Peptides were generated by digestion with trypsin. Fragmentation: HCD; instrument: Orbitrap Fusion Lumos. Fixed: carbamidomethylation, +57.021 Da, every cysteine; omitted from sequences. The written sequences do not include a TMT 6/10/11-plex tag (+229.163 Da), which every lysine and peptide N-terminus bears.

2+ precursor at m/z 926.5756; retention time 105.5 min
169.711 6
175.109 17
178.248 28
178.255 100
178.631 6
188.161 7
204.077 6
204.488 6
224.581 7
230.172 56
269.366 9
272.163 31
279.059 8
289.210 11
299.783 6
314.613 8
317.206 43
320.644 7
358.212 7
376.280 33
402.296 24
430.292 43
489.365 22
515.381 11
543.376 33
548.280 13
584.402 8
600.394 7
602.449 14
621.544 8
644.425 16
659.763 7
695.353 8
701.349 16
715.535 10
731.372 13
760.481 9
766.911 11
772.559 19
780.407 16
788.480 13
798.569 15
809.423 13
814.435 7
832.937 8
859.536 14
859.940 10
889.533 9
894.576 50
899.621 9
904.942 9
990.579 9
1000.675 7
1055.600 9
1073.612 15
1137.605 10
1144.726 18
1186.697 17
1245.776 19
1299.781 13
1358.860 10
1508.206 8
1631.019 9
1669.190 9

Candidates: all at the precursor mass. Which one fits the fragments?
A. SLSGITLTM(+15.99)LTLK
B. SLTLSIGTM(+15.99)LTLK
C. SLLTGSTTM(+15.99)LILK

Best fit: C

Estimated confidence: 0.99
Matched peaks: 376.280 y(1) +K; 489.365 y(2) +L; 602.449 y(3) +I; 715.535 y(4) +L; 317.206 b(1) +S; 430.292 b(2) +L; 543.376 b(3) +L; 644.425 b(4) +T; 788.480 b(6) +GS; 889.533 b(7) +T; 990.579 b(8) +T; 1137.605 b(9) +M(+15.99); 798.569 y(5)-CH4SO; 899.621 y(6)-CH4SO; 1000.675 y(7)-CH4SO; 1144.726 y(9)-CH4SO; 1245.776 y(10)-CH4SO; 1358.860 y(11)-CH4SO; 1073.612 b(9)-CH4SO; 1186.697 b(10)-CH4SO; 1299.781 b(11)-CH4SO; 289.210 a(1); 402.296 a(2); 515.381 a(3); 760.481 a(6); 894.576 parent-CH4SO^2; 272.163 int(LTG); 230.172 cleaved tag